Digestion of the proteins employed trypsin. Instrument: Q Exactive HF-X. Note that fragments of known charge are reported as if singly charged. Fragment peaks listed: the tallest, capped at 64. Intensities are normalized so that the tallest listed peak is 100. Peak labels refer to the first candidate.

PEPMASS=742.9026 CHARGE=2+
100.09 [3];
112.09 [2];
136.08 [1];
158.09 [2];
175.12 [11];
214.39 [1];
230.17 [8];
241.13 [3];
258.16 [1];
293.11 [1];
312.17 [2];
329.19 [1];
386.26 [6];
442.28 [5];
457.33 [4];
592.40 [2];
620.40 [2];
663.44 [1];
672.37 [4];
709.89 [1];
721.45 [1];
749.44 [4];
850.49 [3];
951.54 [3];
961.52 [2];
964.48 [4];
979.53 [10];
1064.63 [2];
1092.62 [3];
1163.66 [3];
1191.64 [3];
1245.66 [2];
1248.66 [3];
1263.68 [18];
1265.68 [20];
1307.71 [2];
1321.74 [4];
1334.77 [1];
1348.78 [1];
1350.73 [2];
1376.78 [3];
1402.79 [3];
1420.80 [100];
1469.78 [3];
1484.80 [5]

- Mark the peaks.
  imm(R-NH3)	112.09
imm(Y)	136.08
y1-NH3	158.09
y1	175.12
intact tag	230.17
y2-CH4SO	258.16
y3-CH4SO	329.19
y4-CH4SO	442.28
b2	457.33
a3	592.40
b3	620.40
y6-CH4SO	672.37
a4	721.45
b4	749.44
b5	850.49
a6	951.54
b6-H2O	961.52
y8-CH4SO	964.48
b6	979.53
a7	1064.63
b7	1092.62
b8	1163.66
y9-CH4SO	1321.74
parent	1484.80

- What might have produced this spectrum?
  VK[+229.1629]YETELAM[+15.9949]R (confidence 99%)

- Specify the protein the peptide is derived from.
  Keratin, type I cytoskeletal 18 (KRT18, P05783), residues 166 to 175.

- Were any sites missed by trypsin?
  No cut occurred after K2, so the count is 1.

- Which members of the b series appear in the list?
  b2, b3, b4, b5, b6, b7 and b8.